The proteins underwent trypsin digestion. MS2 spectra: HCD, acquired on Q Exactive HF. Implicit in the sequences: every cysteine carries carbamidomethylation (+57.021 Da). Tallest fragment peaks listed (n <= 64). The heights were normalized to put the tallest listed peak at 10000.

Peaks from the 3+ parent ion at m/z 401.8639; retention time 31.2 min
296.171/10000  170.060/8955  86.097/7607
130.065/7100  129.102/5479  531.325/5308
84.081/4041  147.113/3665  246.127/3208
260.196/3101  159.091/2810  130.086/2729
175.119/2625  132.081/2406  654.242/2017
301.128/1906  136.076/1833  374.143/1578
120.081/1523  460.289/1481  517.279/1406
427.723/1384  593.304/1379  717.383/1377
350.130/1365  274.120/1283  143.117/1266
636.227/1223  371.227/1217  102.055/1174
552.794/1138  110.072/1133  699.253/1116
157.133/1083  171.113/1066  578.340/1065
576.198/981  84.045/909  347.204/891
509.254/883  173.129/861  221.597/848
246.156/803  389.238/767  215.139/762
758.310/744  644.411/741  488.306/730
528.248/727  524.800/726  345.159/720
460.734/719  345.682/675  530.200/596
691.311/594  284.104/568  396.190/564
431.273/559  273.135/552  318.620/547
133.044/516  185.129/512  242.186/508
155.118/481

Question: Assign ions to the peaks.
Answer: y(1) = 147.113, y(2) = 260.196, y(3) = 389.238, y(4) = 488.306, y(6) = 717.383, y(7)^2 = 427.723, y(8)^2 = 509.254, b(4)^2 = 301.128, y(1)-18 = 129.102, y(1)-17 = 130.086, y(2)-18 = 242.186, y(3)-18 = 371.227, b(5)-17 = 699.253, b(5)-17^2 = 350.130, parent-17^3 = 396.190, internal YHND = 530.200, imm(E-18) = 84.045, imm(K-17) = 84.081, imm(L/I) = 86.097, imm(E) = 102.055, imm(H) = 110.072, imm(Y) = 136.076, imm(W) = 159.091

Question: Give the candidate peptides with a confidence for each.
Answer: WYHNDVELK
Probability: 99%
Likely interfering peptide: CLALATR, charge 2, m/z 402.72; its peaks: y(1) = 175.119, b(2) = 274.120, b(3) = 345.159, y(3) = 347.204, y(4) = 460.289, y(5) = 531.325, y(6) = 644.411